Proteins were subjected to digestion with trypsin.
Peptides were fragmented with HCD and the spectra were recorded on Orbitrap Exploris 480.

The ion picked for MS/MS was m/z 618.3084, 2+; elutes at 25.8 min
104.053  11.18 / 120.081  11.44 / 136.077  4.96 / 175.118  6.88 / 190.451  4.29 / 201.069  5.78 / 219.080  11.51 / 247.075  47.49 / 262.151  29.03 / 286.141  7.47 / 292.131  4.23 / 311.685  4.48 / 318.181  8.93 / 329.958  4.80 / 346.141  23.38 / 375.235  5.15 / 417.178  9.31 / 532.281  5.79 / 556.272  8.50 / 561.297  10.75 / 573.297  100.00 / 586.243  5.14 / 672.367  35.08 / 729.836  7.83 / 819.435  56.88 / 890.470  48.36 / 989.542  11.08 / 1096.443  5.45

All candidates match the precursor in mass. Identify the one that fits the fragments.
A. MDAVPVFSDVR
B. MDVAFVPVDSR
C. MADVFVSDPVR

The answer is MDVAFVPVDSR, option B.

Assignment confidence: high
Annotation: y1 175.12 | y2 262.15 | y5 573.30 | y6 672.37 | y7 819.44 | y8 890.47 | y9 989.54 | b2 247.08 | b3 346.14 | b4 417.18 | y5-NH3 556.27 | a2 219.08 | int. DVA 286.14 | int. VAF 318.18 | immonium M 104.05 | immonium F 120.08